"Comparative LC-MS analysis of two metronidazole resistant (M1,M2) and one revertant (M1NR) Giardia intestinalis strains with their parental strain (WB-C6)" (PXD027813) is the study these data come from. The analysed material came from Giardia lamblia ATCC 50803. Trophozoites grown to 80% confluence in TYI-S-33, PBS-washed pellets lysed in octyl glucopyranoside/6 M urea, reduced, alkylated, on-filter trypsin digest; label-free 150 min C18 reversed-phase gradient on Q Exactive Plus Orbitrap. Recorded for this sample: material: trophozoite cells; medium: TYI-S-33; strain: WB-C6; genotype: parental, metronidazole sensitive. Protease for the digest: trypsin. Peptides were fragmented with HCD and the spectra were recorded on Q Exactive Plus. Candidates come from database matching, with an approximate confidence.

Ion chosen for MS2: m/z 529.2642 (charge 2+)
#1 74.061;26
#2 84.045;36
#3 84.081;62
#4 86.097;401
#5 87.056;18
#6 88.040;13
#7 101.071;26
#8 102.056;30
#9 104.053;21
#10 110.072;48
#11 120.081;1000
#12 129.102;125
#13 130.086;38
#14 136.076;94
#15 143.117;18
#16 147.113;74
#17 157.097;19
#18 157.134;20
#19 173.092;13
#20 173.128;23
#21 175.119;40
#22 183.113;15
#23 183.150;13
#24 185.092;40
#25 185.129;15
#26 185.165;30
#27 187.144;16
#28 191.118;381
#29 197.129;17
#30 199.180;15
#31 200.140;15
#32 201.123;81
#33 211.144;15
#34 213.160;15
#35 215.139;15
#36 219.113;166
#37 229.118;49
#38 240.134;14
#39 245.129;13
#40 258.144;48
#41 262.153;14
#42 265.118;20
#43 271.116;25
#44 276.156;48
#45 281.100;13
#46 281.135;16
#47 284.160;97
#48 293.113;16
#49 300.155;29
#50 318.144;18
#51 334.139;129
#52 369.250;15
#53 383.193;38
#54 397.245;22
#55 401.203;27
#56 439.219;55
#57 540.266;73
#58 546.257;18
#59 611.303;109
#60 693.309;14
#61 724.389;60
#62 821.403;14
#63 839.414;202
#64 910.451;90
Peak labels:
- y1 +K, 147.113
- y2 +E, 276.156
- y3 +Y, 439.219
- y4 +T, 540.266
- y5 +A, 611.303
- y6 +L, 724.389
- y7 +D, 839.414
- y8 +A, 910.451
- b2 +FA, 219.113
- b3 +D, 334.139
- y1-18, 129.102
- y1-17, 130.086
- y2-18, 258.144
- y7-18, 821.403
- a2, 191.118
- int. LA-28, 157.134
- int. AT, 173.092
- int. LA, 185.129
- int. DL-28, 201.123
- int. DL, 229.118
- int. TY, 265.118
- int. YE, 293.113
- int. ADL, 300.155
- int. DLAT, 401.203
- imm(T), 74.061
- imm(E-18), 84.045
- imm(K-17), 84.081
- imm(L/I), 86.097
- imm(D), 88.040
- imm(E), 102.056
- imm(F), 120.081
- imm(Y), 136.076
Putative IDs: {"FADLATYEK": "99%"}
PTMs: none; Molecular formula: C49H72N10O16; Monoisotopic mass: 1056.5128 Da; Intensity explained: 83%; Cleavages seen: 8 of 8; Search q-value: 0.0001; Species: Giardia intestinalis; Observed mass: 1056.514 Da; Residues the ladder does not order: none